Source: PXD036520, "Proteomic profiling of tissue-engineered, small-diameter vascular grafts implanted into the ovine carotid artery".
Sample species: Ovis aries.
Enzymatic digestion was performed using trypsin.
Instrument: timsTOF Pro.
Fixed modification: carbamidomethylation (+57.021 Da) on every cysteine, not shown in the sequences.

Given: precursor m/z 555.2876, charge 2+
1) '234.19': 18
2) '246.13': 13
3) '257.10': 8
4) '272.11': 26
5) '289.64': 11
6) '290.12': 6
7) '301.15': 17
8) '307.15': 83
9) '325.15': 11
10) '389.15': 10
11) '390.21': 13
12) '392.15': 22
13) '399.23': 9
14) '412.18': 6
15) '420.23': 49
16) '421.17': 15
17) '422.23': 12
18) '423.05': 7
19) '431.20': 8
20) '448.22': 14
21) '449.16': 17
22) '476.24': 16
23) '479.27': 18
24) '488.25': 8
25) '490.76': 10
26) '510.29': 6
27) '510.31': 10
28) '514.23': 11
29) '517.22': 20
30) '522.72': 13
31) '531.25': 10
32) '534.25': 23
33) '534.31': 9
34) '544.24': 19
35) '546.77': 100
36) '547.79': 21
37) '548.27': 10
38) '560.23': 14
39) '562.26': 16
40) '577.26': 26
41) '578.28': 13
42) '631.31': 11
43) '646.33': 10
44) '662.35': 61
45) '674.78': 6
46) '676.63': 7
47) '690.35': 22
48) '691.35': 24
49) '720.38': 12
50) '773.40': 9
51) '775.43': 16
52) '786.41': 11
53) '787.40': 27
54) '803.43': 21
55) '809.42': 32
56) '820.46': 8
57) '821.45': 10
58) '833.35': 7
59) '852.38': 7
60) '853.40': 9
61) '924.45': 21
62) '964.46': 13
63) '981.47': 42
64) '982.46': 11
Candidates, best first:
1. KGDFELLCK	very strong, 99%
Formula: C49H80N12O15S | Backbone bonds with an ion: 7 of 8 | Observed mass: 1108.561 Da | Residues the ladder does not order: C8-K9
Fragment annotation:
| m/z | ion |
|---|---|
| 290.12 | y2-NH3 |
| 301.15 | b3 |
| 307.15 | y2 |
| 392.15 | internal DFE |
| 420.23 | y3 |
| 431.20 | b4-NH3 |
| 448.22 | b4 |
| 546.77 | prec-NH3(2+) |
| 560.23 | b5-NH3 |
| 577.26 | b5 |
| 662.35 | y5 |
| 690.35 | b6 |
| 775.43 | a7 |
| 786.41 | b7-NH3 |
| 803.43 | b7 |
| 809.42 | y6 |
| 924.45 | y7 |
| 964.46 | y8-NH3 |
| 981.47 | y8 |